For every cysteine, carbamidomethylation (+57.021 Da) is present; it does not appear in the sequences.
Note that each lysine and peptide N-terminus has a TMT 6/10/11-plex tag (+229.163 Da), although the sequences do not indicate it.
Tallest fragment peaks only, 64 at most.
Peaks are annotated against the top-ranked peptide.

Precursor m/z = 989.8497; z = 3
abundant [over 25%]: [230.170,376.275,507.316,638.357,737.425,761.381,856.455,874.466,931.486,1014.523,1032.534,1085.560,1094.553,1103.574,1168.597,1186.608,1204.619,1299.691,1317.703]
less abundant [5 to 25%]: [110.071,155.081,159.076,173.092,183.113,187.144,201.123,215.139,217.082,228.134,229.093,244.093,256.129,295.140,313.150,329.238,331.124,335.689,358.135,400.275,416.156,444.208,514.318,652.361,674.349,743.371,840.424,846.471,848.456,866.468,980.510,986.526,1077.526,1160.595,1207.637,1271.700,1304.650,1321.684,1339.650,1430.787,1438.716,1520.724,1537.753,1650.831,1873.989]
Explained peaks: 376.28 -> y(1) +K | 507.32 -> y(2) +M | 638.36 -> y(3) +M | 737.43 -> y(4) +V | 866.47 -> y(5) +E | 980.51 -> y(6) +N | 1094.55 -> y(7) +N | 1207.64 -> y(8) +L | 1321.68 -> y(9) +N | 1537.75 -> y(11) +SE | 1650.83 -> y(12) +I | 329.24 -> b(1) +V | 400.28 -> b(2) +A | 514.32 -> b(3) +N | 674.35 -> b(4) +C | 761.38 -> b(5) +S | 874.47 -> b(6) +L | 931.49 -> b(7) +G | 1032.53 -> b(8) +T | 1103.57 -> b(9) +A | 1204.62 -> b(10) +T | 1317.70 -> b(11) +I | 1430.79 -> b(12) +I | 1873.99 -> b(16) | 848.46 -> y(5)-18 | 1077.53 -> y(7)-17 | 1304.65 -> y(9)-17 | 1520.72 -> y(11)-17 | 743.37 -> b(5)-18 | 856.46 -> b(6)-18 | 1014.52 -> b(8)-18 | 1085.56 -> b(9)-18 | 1186.61 -> b(10)-18 | 1299.69 -> b(11)-18 | 846.47 -> a(6) | 155.08 -> internal TA-18 | 159.08 -> internal GT | 173.09 -> internal TA | 183.11 -> internal SL-18 | 187.14 -> internal TI-28 | 201.12 -> internal SL | 215.14 -> internal TI | 217.08 -> internal SE | 228.13 -> internal NL | 229.09 -> internal NN | 244.09 -> internal EN | 331.12 -> internal SEN | 358.14 -> internal NNE | 444.21 -> internal ISEN | 230.17 -> tag ion
Proposed sequence: VANCSLGTATIISENLNNEVMMK 0.99
Calculated monoisotopic mass: 2966.5281 Da
Precursor error: -0.3 ppm
Explained intensity: 87%
Bonds covered: 21 of 22
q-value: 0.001
Source protein: Rab11 family-interacting protein 1 (RAB11FIP1, Q6WKZ4)
Protein's organism: Homo sapiens

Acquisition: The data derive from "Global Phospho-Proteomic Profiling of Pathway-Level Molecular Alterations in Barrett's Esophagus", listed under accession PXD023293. Organism: Homo sapiens. Digestion was done with trypsin. Instrument: Q Exactive HF-X. Fragments with a clear isotope pattern were recalculated as singly charged ions.